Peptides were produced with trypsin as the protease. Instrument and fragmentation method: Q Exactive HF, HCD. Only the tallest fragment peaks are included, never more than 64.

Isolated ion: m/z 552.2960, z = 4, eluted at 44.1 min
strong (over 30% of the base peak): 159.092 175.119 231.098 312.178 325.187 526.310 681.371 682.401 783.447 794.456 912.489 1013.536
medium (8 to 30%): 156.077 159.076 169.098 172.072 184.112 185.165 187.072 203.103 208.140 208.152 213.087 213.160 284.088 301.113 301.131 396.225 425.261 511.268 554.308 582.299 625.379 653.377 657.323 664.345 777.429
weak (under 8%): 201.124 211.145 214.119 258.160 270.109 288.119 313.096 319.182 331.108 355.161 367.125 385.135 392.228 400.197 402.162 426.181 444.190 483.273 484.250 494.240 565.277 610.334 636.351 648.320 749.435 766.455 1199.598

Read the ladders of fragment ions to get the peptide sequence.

Neutral precursor mass: 2205.155 Da, from m/z 552.2960 at charge 4+.

Take water plus a proton (19.018) as the start and read the y series from the C-terminus:
y1 175.119: +156.101 = R
y2 312.178: +137.059 = H
y3 425.261: +113.083 = L/I
y4 526.310: +101.049 = T
y5 625.379: +99.069 = V
y6 682.401: +57.022 = G
y7 783.447: +101.046 = T
y8 912.489: +129.042 = E
y9 1013.536: +101.047 = T
y? 1199.598: +186.062 = a gap that fits W, or A + D, or E + G (order open)
Gap between the last y ion and the whole peptide (MH+): 1006.56 = a stretch that the mass alone does not identify

b series, read from the N-terminus, beginning at a proton (1.007):
b2 169.098: +168.091 = a gap that fits A + P (order open)
b4 396.225: +227.127 = a gap that fits A + R, or L/I + N, or Q + V (order open)
b5 582.299: +186.074 = W
b6 681.371: +99.072 = V
b7 794.456: +113.085 = L/I

From b 794.456, y 1199.598 and the neutral mass: 213.12 = a gap that fits G + R, or N + V (order open)

These singly charged ions give only part of the sequence: [gap 168.091][gap 227.127]WVL[gap 213.12][gap 186.062]TETGVTLHR. L = Leu or Ile.

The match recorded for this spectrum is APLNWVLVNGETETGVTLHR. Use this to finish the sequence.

The gap of 168.091 is AP, calculated 168.090.
The gap of 227.127 is LN, calculated 227.127.
The gap of 213.12 is VN, calculated 213.111.
The gap of 186.062 is GE, calculated 186.064.
Total: 2205.154 Da calculated, 2205.155 Da from the precursor.

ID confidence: almost certain, 99%
Marked peaks: 175.119 = y1, 312.178 = y2, 425.261 = y3, 526.310 = y4, 625.379 = y5, 682.401 = y6, 783.447 = y7, 392.228 = y7++, 912.489 = y8, 1013.536 = y9, 1199.598 = y11, 657.323 = y12++, 169.098 = b2, 396.225 = b4, 582.299 = b5, 681.371 = b6, 794.456 = b7, 648.320 = y12-H2O++, 565.277 = b5-NH3, 664.345 = b6-NH3, 777.429 = b7-NH3, 554.308 = a5, 653.377 = a6, 159.076 = int TG, 172.072 = int NG, 185.165 = int VL-CO, 187.072 = int GE, 201.124 = int VT, 203.103 = int ET-CO, 211.145 = int PL, 213.087 = int ET-H2O, 213.160 = int VL, 214.119 = int VN, 231.098 = int ET, 270.109 = int GET-H2O, 288.119 = int GET, 301.113 = int NGE, 301.131 = int NW, 325.187 = int PLN, 400.197 = int NWV, 402.162 = int NGET, 511.268 = int PLNW, 610.334 = int PLNWV, 159.092 = immonium W